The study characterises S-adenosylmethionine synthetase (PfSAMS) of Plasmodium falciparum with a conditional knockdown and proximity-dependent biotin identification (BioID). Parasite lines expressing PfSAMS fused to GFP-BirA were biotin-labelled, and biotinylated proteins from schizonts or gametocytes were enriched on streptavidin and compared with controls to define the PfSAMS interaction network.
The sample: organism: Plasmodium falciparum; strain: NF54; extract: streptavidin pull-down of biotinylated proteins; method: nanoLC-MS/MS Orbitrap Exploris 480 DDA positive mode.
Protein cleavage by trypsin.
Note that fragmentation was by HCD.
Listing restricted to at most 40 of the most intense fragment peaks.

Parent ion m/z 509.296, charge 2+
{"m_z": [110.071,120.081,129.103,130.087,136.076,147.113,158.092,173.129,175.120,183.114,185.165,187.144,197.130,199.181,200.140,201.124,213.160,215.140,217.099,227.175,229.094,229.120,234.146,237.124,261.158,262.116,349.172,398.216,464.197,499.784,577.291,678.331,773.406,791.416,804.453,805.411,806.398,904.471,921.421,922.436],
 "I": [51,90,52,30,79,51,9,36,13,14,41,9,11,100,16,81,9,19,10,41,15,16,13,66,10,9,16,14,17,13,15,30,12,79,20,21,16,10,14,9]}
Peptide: IILTIDDSK
Probability: 0.99
Elemental formula: C45H80N10O16
Monoisotopic mass: 1016.5754 Da
Backbone bonds with an ion: 7 of 8
Assigned peaks: 199.181 a2+, 791.416 y7+, 129.103 y1-H2O+, 147.113 y1+, 227.175 b2+, 678.331 y6+, 130.087 y1-NH3+, 464.197 y4+, 349.172 y3+, 577.291 y5+, 234.146 y2+, 773.406 y7-H2O+